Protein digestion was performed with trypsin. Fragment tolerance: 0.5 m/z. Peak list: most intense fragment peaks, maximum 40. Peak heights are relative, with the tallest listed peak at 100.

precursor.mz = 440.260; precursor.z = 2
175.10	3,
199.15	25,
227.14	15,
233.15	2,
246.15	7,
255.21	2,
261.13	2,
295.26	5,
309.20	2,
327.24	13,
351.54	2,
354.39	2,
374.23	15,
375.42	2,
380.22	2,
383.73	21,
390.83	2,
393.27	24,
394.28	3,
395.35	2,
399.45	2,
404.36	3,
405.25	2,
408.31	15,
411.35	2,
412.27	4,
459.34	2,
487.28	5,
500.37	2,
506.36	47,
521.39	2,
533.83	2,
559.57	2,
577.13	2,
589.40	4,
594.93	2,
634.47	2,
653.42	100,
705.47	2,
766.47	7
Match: LLM[Oxidation]LFAR
Confidence in the match: confident
Mods: oxidation on M3
Formula: C41H70N10O9S
Monoisotopic mass: 878.5048 Da
Intensity explained: 82%
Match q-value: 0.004
Observed mass: 878.505 Da
Annotated peaks: {"653.42": "y(5)", "506.36": "y(4)", "199.15": "a(2)", "393.27": "y(3)", "383.73": "y(6)^2", "227.14": "b(2)", "374.23": "b(3)", "327.24": "y(5)^2", "766.47": "y(6)", "246.15": "y(2)", "487.28": "b(4)", "175.10": "y(1)", "394.28": "y(3)+i", "459.34": "a(4)", "634.47": "b(5)", "705.47": "b(6)", "375.42": "b(3)+i"}